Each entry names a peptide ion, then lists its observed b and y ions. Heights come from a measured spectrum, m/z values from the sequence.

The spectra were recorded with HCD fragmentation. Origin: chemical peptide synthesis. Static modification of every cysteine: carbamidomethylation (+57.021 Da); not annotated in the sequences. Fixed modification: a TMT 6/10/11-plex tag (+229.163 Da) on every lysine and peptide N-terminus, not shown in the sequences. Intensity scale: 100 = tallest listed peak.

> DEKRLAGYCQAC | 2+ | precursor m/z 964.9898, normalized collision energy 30
1584.782 (8) y11
1455.740 (6) y10
1171.720 (4) b6
1100.683 (3) b5
1098.482 (5) y9
987.599 (4) b4
875.969 (69) b11++
840.451 (53) b10++
792.895 (100) y11++
776.421 (9) b9++
728.374 (39) y10++
696.406 (8) b8++
614.874 (6) b7++
586.364 (10) b6++
538.175 (6) y4
474.240 (10) b2
345.197 (25) b1
250.086 (4) y2
179.048 (9) y1

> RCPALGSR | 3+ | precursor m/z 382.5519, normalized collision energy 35
760.377 (16) y7
714.392 (6) b4
643.355 (2) b3
600.346 (53) y6
503.294 (35) y5
486.268 (19) b7++
442.752 (19) b6++
432.257 (79) y4
414.242 (17) b5++
386.271 (17) b1
357.700 (23) b4++
322.181 (7) b3++
319.172 (63) y3
300.677 (6) y6++
273.655 (17) b2++
262.151 (4) y2
193.639 (33) b1++
175.119 (100) y1

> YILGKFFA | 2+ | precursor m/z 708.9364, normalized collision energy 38
1024.639 (50) y7
911.555 (42) y6
798.471 (52) y5
741.450 (13) y4
676.423 (11) b4
664.413 (35) b7++
619.402 (37) b3
590.878 (41) b6++
517.344 (35) b5++
506.318 (72) b2
393.234 (100) b1

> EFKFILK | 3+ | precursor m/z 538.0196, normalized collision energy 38
749.512 (37) y4
627.423 (83) y6++
618.891 (48) b6++
602.444 (37) y3
562.349 (77) b5++
553.889 (34) y5++
505.807 (99) b4++
489.360 (100) y2
432.273 (53) b3++
376.276 (84) y1
359.213 (67) b1

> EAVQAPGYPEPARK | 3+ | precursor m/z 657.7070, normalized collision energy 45
1442.795 (3) y11
1314.737 (6) y10
1271.647 (1) b10
1243.700 (20) y9
1146.647 (5) y8
1045.552 (3) b8
926.562 (20) y6
882.488 (12) b7
829.509 (2) y5
825.467 (2) b6
728.414 (39) b5
700.467 (27) y4
657.872 (4) y10++
657.377 (83) b4
622.353 (13) y9++
603.414 (1) y3
532.377 (2) y2
529.318 (88) b3
463.785 (10) y6++
430.250 (100) b2
376.276 (42) y1
359.213 (72) b1
350.737 (29) y4++
266.692 (1) y2++

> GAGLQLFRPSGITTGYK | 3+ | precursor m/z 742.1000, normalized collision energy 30
1152.646 (100) y9
934.036 (33) y15++
769.477 (33) b6
656.393 (67) b5
536.827 (100) b8++
376.276 (67) y1